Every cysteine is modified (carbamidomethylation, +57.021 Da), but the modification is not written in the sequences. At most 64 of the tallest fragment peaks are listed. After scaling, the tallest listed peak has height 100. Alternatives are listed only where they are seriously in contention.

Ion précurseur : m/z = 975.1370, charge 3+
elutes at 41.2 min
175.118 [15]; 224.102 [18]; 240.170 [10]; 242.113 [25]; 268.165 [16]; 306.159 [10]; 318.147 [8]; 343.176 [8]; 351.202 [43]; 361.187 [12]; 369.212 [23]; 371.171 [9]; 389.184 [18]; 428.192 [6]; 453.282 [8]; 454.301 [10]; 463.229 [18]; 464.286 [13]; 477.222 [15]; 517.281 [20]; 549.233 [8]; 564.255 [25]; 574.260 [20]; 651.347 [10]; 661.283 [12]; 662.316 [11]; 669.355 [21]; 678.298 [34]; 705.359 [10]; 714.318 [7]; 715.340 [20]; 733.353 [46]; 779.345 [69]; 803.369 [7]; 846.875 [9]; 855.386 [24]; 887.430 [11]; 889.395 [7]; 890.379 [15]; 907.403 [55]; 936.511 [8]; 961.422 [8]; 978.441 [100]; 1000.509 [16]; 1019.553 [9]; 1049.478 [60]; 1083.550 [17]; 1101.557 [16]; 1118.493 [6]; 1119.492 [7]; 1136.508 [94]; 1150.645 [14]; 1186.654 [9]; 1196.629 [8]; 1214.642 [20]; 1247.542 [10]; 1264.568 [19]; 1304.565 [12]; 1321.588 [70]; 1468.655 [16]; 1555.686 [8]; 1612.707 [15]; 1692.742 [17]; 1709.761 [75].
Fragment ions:
y1 +R: 175.118
y2 +M: 306.159
y4 +GN: 477.222
y5 +S: 564.255
y6 +N: 678.298
y7 +T: 779.345
y8 +Q: 907.403
y9 +A: 978.441
y10 +A: 1049.478
y11 +S: 1136.508
y12 +Q: 1264.568
y13 +G: 1321.588
y14 +F: 1468.655
y15 +S: 1555.686
y16 +G: 1612.707
y17 +P: 1709.761
y17++: 855.386
b5: 549.233
b6 +L: 662.316
b7 +A: 733.353
b9 +PG: 887.430
b10 +I: 1000.509
b11 +T: 1101.557
b12 +L: 1214.642
y8-H2O: 889.395
y8-NH3: 890.379
y9-NH3: 961.422
y11-H2O: 1118.493
y11-NH3: 1119.492
y12-NH3: 1247.542
y13-NH3: 1304.565
y17-NH3: 1692.742
y17-NH3++: 846.875
b7-CH4SO: 669.355
b7-H2O: 715.340
b10-CH4SO: 936.511
b11-H2O: 1083.550
b12-CH4SO: 1150.645
b12-H2O: 1196.629
a7: 705.359
a12: 1186.654
internal PGS-H2O: 224.102
internal PGS: 242.113
internal PGI: 268.165
internal GM[Oxidation]L: 318.147
internal PGIT: 369.212
internal GM[Oxidation]LA: 389.184
internal PGSFGQ: 574.260
Putative peptide: DTKGM[Oxidation]LAPGITLPGSFGQSAAQTNSGNMR, probability 99%
Elemental formula: C121H199N37O43S2
Precursor error: -2.5 ppm
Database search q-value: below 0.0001
From protein: SusC-like TonB-dependent receptor (Fjoh_4814, A5FAF5)
Order not shown by the fragments: D1-M5, P8-G9, G26-N27

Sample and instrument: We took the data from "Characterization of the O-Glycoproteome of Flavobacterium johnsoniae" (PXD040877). This one is from Flavobacterium johnsoniae UW101. Conditions of this sample: strain: UW101; extract: SDS-PAGE gel bands, trypsin digest. Protein cleavage by trypsin. The mass spectrometer was Orbitrap Fusion Lumos.